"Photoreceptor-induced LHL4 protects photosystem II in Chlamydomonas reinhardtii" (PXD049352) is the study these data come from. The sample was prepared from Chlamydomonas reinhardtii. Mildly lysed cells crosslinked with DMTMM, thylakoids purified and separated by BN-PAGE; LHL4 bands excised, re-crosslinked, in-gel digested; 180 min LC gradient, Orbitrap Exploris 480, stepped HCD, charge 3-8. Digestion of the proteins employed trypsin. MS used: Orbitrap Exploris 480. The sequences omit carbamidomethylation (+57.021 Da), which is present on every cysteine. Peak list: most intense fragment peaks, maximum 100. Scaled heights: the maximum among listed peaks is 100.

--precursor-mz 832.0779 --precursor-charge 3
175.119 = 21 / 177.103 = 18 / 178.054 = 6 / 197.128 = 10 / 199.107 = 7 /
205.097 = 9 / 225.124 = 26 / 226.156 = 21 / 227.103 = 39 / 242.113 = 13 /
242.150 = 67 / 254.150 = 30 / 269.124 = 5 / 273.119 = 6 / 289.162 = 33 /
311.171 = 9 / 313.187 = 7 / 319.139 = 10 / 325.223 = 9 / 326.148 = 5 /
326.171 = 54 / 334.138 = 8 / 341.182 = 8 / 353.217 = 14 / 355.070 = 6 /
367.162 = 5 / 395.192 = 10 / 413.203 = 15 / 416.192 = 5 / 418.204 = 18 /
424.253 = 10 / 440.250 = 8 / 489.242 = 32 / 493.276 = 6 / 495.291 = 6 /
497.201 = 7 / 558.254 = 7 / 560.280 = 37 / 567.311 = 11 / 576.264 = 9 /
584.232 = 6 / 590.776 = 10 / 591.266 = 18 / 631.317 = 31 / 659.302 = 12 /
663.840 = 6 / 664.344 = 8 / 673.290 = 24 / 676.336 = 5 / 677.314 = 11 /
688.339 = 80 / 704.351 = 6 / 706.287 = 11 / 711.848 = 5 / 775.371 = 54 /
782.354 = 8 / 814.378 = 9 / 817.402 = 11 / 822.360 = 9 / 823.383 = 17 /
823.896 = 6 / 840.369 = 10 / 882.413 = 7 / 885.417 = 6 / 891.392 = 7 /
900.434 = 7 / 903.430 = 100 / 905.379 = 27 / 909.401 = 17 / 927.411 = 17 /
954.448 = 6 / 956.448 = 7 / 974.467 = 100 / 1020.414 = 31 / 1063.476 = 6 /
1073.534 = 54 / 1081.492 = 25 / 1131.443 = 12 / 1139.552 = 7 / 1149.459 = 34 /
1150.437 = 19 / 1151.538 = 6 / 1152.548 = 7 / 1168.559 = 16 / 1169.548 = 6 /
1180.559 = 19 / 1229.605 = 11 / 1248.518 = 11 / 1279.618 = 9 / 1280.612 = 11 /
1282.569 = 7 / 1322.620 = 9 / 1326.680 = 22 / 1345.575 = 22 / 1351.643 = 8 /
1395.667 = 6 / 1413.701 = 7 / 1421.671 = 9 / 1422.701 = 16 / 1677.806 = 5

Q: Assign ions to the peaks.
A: y1 +R 175.119, y3 +GG 289.162, y4 +E 418.204, y5 +A 489.242, y6 +A 560.280, y7 +A 631.317, y8 +G 688.339, y9 +S 775.371, y11 +AG 903.430, y12 +A 974.467, y13 +V 1073.534, y16 +PGV 1326.680, y16 2+ 663.840, y17 +S 1413.701, y19 +TY 1677.806, b2 +LQ 242.150, b5 +PEV 567.311, b7 +SY 817.402, b10 +TYS 1168.559, b12 +PG 1322.620, y10-H2O 814.378, y11-H2O 885.417, y12-H2O 956.448, b2-NH3 225.124, b10-NH3 1151.538, int PE-CO 199.107, int PE 227.103, int SPG 242.113, int PGV 254.150, int AGSG 273.119, int PEV 326.171, int SPGV 341.182, int PGVV 353.217, int PEVS 413.203, int PGVVA 424.253, int PGVVAA 495.291, int PEVSY 576.264, int PEVSYT 677.314, y16 2+ iso1 664.344, b10-NH3 iso1 1152.548

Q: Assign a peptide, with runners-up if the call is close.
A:
#1 LQPEVSYTYSPGVVAAGSGAAAEGGR, probability 0.99

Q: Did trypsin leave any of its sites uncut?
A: Missed sites: 0.

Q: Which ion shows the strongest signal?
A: The m/z 974.467 peak is y12, meaning the last 12 residues (AAGSGAAAEGGR), charge 1+.

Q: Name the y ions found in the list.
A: y1, y3, y4, y5, y6, y7, y8, y9, y11, y12, y13, y16, y17 and y19.

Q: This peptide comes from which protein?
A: galactinol--sucrose galactosyltransferase (CHLRE_16g666334v5, A0A2K3CTW5), residues 1136 to 1161.